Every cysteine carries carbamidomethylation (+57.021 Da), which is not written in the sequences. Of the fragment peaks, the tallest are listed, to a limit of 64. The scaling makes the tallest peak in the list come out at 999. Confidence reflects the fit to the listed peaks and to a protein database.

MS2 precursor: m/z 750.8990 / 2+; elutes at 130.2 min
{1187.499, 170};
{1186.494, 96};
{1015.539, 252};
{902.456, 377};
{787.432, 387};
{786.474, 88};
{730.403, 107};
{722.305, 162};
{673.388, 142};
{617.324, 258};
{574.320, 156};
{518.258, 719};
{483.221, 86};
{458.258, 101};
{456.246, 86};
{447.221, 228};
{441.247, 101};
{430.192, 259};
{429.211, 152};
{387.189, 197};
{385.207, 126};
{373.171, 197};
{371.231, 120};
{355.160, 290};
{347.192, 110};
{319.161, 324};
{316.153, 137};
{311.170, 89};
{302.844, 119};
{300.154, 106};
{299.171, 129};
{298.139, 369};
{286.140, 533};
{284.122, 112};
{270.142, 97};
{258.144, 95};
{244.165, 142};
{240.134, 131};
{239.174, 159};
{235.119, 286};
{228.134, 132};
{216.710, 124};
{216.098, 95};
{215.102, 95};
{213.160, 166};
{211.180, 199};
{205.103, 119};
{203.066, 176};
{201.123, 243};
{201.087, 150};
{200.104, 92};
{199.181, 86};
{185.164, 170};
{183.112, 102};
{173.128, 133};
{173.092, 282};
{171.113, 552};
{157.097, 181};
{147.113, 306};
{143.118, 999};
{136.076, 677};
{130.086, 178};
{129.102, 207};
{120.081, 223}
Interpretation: AVDSLLDGLVAQGDK (very strong, 99%)
PTMs: none
Chemical formula: C64H109N17O24
Share of listed intensity explained: 58%
Backbone bonds with an ion: 12 of 14
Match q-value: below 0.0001
Taxon: Proteus mirabilis
Neutral mass: 1499.783 Da
Order taken from the database: A1-V2, G13-D14
What each peak is:
ion	m/z
y1-H2O	129.102
y1-NH3	130.086
a2	143.118
y1	147.113
b2	171.113
internal-SL-CO	173.128
internal-SL-H2O	183.112
internal-LV-CO	185.164
internal-AQ	200.104
internal-SL	201.123
internal-DS	203.066
internal-LV	213.160
internal-VD	215.102
a3	258.144
b3	286.140
internal-VAQ	299.171
y3	319.161
b4-H2O	355.160
b4	373.171
internal-DGLV	385.207
y4-H2O	429.211
y4-NH3	430.192
y4	447.221
y5	518.258
y6	617.324
y7	730.403
y8	787.432
y9	902.456
y10	1015.539

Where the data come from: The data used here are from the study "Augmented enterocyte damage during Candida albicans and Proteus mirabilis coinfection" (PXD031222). Species in the dataset: Candida albicans and Proteus mirabilis HI4320. Proteolytic enzyme: trypsin. Instrument | Q Exactive HF.